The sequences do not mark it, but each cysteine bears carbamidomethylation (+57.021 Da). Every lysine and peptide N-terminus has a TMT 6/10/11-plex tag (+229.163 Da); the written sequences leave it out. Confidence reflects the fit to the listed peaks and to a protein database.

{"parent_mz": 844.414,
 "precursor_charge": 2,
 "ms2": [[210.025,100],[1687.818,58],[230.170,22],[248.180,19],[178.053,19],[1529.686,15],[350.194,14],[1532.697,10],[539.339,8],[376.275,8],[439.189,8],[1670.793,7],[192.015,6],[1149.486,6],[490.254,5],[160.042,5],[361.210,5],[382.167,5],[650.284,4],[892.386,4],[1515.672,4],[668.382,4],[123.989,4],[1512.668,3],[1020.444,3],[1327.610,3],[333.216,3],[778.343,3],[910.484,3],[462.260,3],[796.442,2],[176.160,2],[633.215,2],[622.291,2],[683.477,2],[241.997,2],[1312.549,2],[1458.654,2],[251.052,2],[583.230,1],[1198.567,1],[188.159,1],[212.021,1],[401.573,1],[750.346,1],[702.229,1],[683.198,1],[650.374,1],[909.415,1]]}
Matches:
#1 MECQNQEYK, 99%
Modified residues: only the fixed ones | Calculated monoisotopic mass: 1686.8111 Da | Share of listed intensity explained: 39% | Bond coverage: 8 of 8 | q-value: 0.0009 | Source protein: Keratin, type I cytoskeletal 13 (KRT13, P13646) | Organism: Homo sapiens | Residues the ladder does not order: none
Explained peaks: 1687.818 [precursor] | 230.170 [whole tag] | 539.339 [y2] | 376.275 [y1] | 1149.486 [b7] | 490.254 [b2] | 361.210 [b1] | 650.284 [b3] | 892.386 [b5] | 668.382 [y3] | 1020.444 [b6] | 1327.610 [y8] | 333.216 [a1] | 778.343 [b4] | 910.484 [y5] | 462.260 [a2] | 796.442 [y4] | 622.291 [a3] | 1312.549 [b8] | 1198.567 [y7] | 750.346 [a4] | 650.374 [y3-H2O]

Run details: The sample is from Homo sapiens. Digestion enzyme: trypsin. Run on Q Exactive HF-X. Peaks come from MaxQuant's processed lists, in which most multiply charged fragments are given as 1+.